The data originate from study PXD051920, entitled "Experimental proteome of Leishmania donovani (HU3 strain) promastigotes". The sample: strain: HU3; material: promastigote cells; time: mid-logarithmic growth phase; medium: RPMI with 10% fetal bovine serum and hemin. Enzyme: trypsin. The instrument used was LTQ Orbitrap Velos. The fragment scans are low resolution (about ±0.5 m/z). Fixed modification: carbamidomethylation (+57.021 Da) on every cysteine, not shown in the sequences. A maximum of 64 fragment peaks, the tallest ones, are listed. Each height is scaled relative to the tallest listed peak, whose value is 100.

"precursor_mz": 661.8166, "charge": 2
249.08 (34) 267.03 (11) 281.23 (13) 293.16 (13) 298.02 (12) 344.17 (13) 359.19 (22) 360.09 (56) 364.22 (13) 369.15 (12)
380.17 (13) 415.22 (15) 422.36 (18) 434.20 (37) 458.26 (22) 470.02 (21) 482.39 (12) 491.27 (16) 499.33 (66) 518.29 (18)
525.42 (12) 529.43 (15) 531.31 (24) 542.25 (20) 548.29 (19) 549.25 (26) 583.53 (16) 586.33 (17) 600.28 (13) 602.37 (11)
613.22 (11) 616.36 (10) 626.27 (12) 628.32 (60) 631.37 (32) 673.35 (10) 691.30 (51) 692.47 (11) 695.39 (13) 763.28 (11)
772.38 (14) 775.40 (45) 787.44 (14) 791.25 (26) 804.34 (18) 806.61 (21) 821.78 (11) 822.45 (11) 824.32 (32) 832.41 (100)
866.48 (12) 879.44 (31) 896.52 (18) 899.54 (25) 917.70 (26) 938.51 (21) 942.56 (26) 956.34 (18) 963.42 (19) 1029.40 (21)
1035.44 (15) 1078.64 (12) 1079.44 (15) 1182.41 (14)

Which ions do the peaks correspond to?
499.33 y4, 628.32 y5, 775.40 y6, 832.41 y7, 963.42 y8, 360.09 b3, 491.27 b4, 548.29 b5, 695.39 b6, 824.32 b7

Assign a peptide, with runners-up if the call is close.
MLDMGFEPQVR
Probability correct: 99%

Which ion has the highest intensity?
At m/z 832.41: y7, corresponding to the last 7 residues (GFEPQVR), charge 1+.